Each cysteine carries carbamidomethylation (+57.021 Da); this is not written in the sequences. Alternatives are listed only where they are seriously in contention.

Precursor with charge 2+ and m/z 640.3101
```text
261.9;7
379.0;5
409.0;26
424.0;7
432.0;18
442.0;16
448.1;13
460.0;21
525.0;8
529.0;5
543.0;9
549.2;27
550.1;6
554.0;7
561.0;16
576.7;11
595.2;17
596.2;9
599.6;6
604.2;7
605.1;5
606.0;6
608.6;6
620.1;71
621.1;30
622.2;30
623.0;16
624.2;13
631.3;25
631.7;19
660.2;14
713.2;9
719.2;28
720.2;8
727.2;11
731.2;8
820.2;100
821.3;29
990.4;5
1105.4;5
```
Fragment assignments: 261.9 (a3), 432.0 (a5), 442.0 (b5-18), 448.1 (y4), 460.0 (b5), 543.0 (b6-18), 549.2 (y5), 550.1 (y5 13C), 561.0 (b6), 620.1 (y6), 621.1 (y6 13C), 631.3 (precursor-18^2), 660.2 (b7), 713.2 (b8-18), 719.2 (y7), 720.2 (y7 13C), 731.2 (b8), 820.2 (y8), 821.3 (y8 13C), 990.4 (y10)
Call: SSDGITVATDSAR
Estimated probability: 99%
PTMs: none | Formula: C50H86N16O23 | Intensity explained: 68% | Bond coverage: 6 of 12 | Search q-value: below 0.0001

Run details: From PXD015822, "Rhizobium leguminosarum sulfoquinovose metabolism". organism=Rhizobium cf. leguminosarum. Conditions of this sample: material: whole cell lysate; treatment: sulfoquinovose. For digestion, trypsin was used. The mass spectrometer used was LTQ Orbitrap Elite, with CID as the fragmentation method. Fragment m/z values are accurate only to about 0.5.